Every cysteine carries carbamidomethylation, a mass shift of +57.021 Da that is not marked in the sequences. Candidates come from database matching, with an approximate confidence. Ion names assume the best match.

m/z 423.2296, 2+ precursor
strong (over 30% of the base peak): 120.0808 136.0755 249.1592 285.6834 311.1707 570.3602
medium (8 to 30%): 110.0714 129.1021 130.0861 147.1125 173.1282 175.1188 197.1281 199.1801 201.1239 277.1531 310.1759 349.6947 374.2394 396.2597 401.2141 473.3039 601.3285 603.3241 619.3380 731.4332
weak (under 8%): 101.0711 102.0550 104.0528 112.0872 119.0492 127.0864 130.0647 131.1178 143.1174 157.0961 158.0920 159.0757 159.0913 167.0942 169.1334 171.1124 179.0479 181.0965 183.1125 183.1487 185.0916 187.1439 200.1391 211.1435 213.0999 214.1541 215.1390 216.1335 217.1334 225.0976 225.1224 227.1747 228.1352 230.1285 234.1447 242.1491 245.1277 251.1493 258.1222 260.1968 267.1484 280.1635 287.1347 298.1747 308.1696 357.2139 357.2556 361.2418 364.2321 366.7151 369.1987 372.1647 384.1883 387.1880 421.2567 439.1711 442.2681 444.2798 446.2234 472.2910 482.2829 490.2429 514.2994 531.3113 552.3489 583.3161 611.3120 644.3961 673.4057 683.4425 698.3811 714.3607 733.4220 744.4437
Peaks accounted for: y1 +R (175.1188), y3 +PE (401.2141), y4 +L (514.2994), y5 +S (601.3285), y6 +P (698.3811), y6++ (349.6947), b2 +FP (245.1277), y1-NH3 (158.0920), y2-NH3 (287.1347), y3-NH3 (384.1883), y5-H2O (583.3161), a2 (217.1334), imm(E) (102.0550), imm(R-NH3) (112.0872), imm(F) (120.0808)
Candidate sequences: {"FPSLPER": "95%"}
Explained intensity: 18%
Backbone bonds with an ion: 5 of 6
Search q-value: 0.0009
Likely co-fragmented peptide: ISISSPLK/2 at m/z 422.76, with y1 (147.1125), b2 (201.1239), y2 (260.1968), y4 (444.2798), y5 (531.3113), y6 (644.3961), y7 (731.4332)

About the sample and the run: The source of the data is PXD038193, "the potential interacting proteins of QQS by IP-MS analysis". Sample from Arabidopsis thaliana. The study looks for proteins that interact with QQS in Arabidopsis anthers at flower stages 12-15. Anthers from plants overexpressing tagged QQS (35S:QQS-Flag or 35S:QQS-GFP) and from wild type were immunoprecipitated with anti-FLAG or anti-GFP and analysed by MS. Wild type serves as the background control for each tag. Recorded for this sample: material: anthers; time: flower stage 12-15; genotype: QQS overexpression (35S:QQS-Flag); extract: anti-FLAG immunoprecipitation. The digest was prepared with trypsin. Instrument: LTQ, HCD.